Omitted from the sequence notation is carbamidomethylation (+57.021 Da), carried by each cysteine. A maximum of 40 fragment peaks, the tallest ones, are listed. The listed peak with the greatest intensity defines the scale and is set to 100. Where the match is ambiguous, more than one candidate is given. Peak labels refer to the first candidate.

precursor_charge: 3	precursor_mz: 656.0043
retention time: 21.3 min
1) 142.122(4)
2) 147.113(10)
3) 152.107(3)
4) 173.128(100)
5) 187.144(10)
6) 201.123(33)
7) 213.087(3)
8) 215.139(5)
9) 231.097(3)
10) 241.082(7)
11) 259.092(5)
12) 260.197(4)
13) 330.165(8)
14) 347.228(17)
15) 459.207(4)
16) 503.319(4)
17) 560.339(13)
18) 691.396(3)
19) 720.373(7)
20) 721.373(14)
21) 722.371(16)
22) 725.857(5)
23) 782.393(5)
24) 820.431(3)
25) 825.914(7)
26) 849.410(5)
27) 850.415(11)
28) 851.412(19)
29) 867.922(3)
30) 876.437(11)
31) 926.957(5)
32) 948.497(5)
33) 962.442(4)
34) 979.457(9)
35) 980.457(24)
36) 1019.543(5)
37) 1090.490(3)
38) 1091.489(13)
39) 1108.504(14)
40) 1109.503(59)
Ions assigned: 147.113 [y1+], 691.396 [y6+], 820.431 [y7+], 948.497 [y8+], 1019.543 [y9+], 725.857 [y13++], 782.393 [y14++], 825.914 [y15++], 876.437 [y16++], 926.957 [y17++], 215.139 [b2+], 867.922 [y16-NH3++], 187.144 [a2+]
Best match: LTTSLDTNTAQESDTLKK
Assignment confidence: 98%
PTMs: none
Monoisotopic mass: 1964.9902 Da
Matched intensity: 16%
Bond coverage: 10 of 17
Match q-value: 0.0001
From protein: Protein lava lamp-like (NEZAVI_LOCUS9771, A0A9P0HDU5)
Neutral mass: 1964.991 Da

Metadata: Origin (species): Nezara viridula. Experimental condition: material: salivary glands; sex and stage: mature female; extract: soluble protein extract, trypsin digest. The protein sample was treated with trypsin for digestion. Acquisition was done on Q Exactive Plus.